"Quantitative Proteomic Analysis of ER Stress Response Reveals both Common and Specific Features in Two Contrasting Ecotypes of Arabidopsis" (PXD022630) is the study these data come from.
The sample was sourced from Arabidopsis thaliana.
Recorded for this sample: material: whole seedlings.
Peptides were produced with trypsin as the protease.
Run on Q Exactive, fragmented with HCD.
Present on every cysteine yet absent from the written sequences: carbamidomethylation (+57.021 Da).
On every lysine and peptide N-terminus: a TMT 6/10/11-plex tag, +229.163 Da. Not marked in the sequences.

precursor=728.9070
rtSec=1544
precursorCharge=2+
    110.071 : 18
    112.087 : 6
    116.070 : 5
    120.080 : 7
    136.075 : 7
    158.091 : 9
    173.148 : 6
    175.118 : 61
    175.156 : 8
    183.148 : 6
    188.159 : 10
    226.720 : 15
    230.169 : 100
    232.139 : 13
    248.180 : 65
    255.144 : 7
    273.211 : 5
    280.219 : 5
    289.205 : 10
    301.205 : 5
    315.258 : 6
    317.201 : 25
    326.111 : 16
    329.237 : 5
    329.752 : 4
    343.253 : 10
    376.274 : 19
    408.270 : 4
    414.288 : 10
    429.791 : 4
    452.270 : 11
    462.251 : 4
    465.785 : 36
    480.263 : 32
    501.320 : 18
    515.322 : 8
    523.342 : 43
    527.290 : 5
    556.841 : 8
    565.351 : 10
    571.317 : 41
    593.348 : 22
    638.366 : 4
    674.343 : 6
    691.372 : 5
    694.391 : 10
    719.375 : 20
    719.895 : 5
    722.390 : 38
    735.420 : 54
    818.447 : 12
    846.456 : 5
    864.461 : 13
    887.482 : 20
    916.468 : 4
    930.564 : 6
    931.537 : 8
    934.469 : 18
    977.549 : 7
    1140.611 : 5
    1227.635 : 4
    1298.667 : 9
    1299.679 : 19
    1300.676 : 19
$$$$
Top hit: SYIEPDFK
ID confidence: almost certain, 99%
Alternative assignments: none
Elemental formula: C63[13C]8H107N11[15N]2O19 | Mass error: -1.4 ppm | Cleavages seen: 7 of 7 | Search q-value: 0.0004 | Precursor neutral mass: 1455.799 Da | Order not shown by the fragments: none
Fragment annotation: 120.080 -> imm(F), 136.075 -> imm(Y), 230.169 -> cleaved tag, 289.205 -> a1, 317.201 -> b1, 376.274 -> y1, 452.270 -> a2, 462.251 -> b2-H2O, 480.263 -> b2, 523.342 -> y2, 565.351 -> a3, 593.348 -> b3, 638.366 -> y3, 694.391 -> a4, 719.895 -> prec-H2O++, 722.390 -> b4, 735.420 -> y4, 846.456 -> y5-H2O, 864.461 -> y5, 934.469 -> b6, 977.549 -> y6, 1140.611 -> y7